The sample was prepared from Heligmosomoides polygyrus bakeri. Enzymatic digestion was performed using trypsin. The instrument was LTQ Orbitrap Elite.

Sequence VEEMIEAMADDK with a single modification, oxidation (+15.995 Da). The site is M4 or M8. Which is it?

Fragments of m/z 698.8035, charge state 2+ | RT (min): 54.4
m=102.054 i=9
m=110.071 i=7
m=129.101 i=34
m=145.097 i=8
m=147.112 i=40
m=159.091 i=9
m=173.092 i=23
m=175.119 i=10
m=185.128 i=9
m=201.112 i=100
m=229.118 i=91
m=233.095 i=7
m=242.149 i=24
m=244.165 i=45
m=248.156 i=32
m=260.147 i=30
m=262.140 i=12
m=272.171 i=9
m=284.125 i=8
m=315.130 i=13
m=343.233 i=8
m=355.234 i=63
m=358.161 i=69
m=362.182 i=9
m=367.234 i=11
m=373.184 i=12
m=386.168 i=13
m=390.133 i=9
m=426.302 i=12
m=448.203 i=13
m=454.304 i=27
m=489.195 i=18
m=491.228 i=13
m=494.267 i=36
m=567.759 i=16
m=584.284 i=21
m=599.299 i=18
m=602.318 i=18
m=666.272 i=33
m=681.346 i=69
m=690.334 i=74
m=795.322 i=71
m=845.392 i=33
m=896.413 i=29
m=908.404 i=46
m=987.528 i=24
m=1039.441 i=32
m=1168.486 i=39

Answer: M8 (VEEMIEAM[Oxidation]ADDK). Ion(s) y6 at 666.272, y7 at 795.322 and y8 at 908.404: match for M8, no match for M4.

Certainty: almost certain
Peak annotations: 147.112 (y1 +K), 262.140 (y2 +D), 448.203 (y4 +AD), 666.272 (y6 +AM[Oxidation]), 795.322 (y7 +E), 908.404 (y8 +I), 1039.441 (y9 +M), 1168.486 (y10 +E), 229.118 (b2 +VE), 358.161 (b3 +E), 489.195 (b4 +M), 129.101 (y1-H2O), 390.133 (int(EEM)), 102.054 (Imm-E)